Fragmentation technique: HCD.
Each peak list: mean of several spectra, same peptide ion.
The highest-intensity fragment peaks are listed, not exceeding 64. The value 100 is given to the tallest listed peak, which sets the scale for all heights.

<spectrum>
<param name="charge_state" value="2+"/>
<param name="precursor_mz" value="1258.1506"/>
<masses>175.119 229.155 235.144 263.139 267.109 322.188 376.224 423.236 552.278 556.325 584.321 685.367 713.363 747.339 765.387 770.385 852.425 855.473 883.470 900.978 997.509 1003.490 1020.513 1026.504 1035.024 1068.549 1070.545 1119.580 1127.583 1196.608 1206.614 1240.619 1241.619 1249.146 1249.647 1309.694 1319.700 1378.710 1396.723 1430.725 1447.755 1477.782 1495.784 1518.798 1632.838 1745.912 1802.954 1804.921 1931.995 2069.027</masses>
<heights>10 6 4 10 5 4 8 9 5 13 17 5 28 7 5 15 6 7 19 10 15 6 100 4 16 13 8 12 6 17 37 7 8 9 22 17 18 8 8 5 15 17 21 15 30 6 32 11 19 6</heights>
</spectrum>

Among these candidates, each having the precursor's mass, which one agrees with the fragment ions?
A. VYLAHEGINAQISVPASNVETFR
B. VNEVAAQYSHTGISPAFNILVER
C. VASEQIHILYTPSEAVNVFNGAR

A, VYLAHEGINAQISVPASNVETFR. Matched b and y ions per candidate: 31 for A, 3 for B and 2 for C.

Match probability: 99%
Peak labels: 175.119 -> y1, 235.144 -> a2, 263.139 -> b2, 267.109 -> HE internal, 322.188 -> y2, 376.224 -> b3, 423.236 -> y3, 552.278 -> y4, 556.325 -> a5, 584.321 -> b5, 685.367 -> a6, 713.363 -> b6, 765.387 -> y6, 770.385 -> b7, 852.425 -> y7, 855.473 -> a8, 883.470 -> b8, 997.509 -> b9, 1003.490 -> y9-NH3, 1020.513 -> y9, 1026.504 -> y19-NH3^2, 1035.024 -> y19^2, 1068.549 -> b10, 1070.545 -> y20^2, 1119.580 -> y10, 1196.608 -> b11, 1206.614 -> y11, 1249.146 -> p-H2O^2, 1249.647 -> p-NH3^2, 1309.694 -> b12, 1319.700 -> y12, 1378.710 -> b13-H2O, 1396.723 -> b13, 1430.725 -> y13-NH3, 1447.755 -> y13, 1477.782 -> b14-H2O, 1495.784 -> b14, 1518.798 -> y14, 1632.838 -> y15, 1745.912 -> y16, 1802.954 -> y17, 1931.995 -> y18, 2069.027 -> y19